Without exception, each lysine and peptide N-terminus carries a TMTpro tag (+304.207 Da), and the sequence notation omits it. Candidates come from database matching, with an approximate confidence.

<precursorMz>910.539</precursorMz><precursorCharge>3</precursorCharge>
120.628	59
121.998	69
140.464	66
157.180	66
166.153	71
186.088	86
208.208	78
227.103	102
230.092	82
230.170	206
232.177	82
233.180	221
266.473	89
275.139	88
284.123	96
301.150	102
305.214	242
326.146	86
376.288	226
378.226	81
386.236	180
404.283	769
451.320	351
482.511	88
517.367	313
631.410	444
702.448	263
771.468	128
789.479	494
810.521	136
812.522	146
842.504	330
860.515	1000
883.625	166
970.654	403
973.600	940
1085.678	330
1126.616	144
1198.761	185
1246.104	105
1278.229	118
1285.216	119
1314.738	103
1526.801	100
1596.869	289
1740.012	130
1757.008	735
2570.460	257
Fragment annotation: 186.09 (internal NA), 227.10 (internal PE), 284.12 (internal PEG), 305.21 (whole tag), 376.29 (a1), 404.28 (b1), 451.32 (y1), 517.37 (b2), 631.41 (b3), 702.45 (b4), 771.47 (b5-18), 789.48 (b5), 842.50 (b6-18), 860.52 (b6), 883.63 (y2), 970.65 (y3), 973.60 (b7), 1085.68 (y4), 1198.76 (y5), 1757.01 (y10)
Likeliest peptide: VLNASAIPEGQFIDSKK, probability 99%
Mods: only the fixed ones
Chemical formula: C105[13C]21H208N24[15N]6O35
Calculated mass: 2728.5945 Da
Matched intensity: 69%
Measured neutral mass: 2728.595 Da

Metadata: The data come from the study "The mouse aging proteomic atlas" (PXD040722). The sample was prepared from Mus musculus. Recorded for this sample: strain: C57BL/6J; genotype: wild type; mixed in run: ages 6, 15, 24 and 30 months. The protease here was trypsin. For these measurements the instrument was Orbitrap Fusion Lumos.